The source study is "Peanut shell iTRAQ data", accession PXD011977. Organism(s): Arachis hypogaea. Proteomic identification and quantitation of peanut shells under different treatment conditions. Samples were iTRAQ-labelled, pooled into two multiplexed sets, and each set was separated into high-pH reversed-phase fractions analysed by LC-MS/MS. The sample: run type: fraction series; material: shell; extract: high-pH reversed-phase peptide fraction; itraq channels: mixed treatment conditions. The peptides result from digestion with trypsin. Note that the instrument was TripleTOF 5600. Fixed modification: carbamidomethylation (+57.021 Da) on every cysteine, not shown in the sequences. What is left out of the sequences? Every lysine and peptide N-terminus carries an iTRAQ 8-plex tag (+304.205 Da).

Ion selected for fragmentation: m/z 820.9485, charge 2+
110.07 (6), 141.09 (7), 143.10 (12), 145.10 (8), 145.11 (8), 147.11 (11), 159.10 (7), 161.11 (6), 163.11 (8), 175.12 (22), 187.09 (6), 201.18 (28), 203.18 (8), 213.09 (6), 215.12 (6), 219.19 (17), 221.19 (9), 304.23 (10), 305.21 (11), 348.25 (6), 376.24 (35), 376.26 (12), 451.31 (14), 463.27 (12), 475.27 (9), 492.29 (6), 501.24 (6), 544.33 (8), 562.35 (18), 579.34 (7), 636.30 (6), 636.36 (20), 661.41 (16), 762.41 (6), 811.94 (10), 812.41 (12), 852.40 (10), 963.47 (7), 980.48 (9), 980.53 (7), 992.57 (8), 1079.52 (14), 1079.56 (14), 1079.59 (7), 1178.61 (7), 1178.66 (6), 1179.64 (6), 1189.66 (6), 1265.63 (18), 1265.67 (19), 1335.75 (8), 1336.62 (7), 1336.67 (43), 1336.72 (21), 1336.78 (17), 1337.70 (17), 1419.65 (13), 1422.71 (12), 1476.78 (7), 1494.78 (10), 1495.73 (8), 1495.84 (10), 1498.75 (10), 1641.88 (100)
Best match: ASVVQSEGSFGIR
Est. probability: 99%
PTMs: only the fixed ones
Elemental formula: C64[13C]7H117N20[15N]O23
Share of listed intensity explained: 29%
Precursor neutral mass: 1639.882 Da
Residues the ladder does not order: Q5-E7, G8-S9, F10-I12
Peak annotations:
175.12,y1
305.21,tag ion
348.25,a1
463.27,b2
475.27,y4-NH3
492.29,y4
544.33,b3-H2O
562.35,b3
636.36,y6
661.41,b4
811.94,p-H2O++
963.47,y9-NH3
980.48,y9
1079.56,y10
1178.61,y11
1265.67,y12
1336.67,b11-NH3